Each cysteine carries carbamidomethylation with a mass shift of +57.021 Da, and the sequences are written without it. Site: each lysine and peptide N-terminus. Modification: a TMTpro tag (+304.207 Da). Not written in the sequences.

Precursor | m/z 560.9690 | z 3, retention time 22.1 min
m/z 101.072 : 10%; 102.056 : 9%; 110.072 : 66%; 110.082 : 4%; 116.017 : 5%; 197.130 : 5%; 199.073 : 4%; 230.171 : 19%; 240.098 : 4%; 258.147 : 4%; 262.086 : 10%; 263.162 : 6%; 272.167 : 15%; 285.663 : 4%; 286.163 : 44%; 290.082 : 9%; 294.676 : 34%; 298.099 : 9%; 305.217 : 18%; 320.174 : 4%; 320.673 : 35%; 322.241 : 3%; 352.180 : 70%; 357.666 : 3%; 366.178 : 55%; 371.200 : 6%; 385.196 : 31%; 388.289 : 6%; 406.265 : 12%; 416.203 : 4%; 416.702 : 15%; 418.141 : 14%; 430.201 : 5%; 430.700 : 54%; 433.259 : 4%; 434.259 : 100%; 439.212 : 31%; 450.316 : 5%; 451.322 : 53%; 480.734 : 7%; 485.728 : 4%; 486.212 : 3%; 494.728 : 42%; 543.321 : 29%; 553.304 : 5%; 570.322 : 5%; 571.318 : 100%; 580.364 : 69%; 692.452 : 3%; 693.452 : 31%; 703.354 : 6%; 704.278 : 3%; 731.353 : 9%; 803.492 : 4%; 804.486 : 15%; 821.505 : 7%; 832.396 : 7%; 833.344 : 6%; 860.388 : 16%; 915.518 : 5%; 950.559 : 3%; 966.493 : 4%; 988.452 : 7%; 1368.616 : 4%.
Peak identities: y1 at 451.322, y2 at 580.364, y3 at 693.452, y4 at 821.505, y5 at 950.559, b1 at 434.259, b2 at 571.318, b2++ at 286.163, b3 at 731.353, b3++ at 366.178, b4 at 860.388, b4++ at 430.700, b5 at 988.452, b5++ at 494.728, y4-H2O at 803.492, y4-NH3 at 804.486, b2-H2O at 553.304, b5-H2O++ at 485.728, b5-NH3++ at 486.212, a1 at 406.265, a2 at 543.321, a3 at 703.354, a4 at 832.396, int(CE-CO) at 262.086, int(CE) at 290.082, int(HC) at 298.099, int(CEQ) at 418.141, Imm-Q at 101.072, Imm-E at 102.056, Imm-H at 110.072, whole tag at 305.217
Putative peptide: EHCEQLEK
Match confidence: 0.99
Close rivals: nothing close
PTMs: only the fixed ones
Theoretical neutral mass: 1679.8798 Da
Backbone bonds with an ion: 7 of 7
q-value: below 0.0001
Protein match: Cytochrome b-c1 complex subunit 6, mitochondrial (Uqcrh, P99028)
Position in protein: 33-40
Order taken from the database: none

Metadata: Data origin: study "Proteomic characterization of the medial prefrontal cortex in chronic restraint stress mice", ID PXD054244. The biological material was derived from Mus musculus. Conditions of this sample: material: medial prefrontal cortex. Peptides were produced with trypsin as the protease. Run on Orbitrap Fusion Lumos.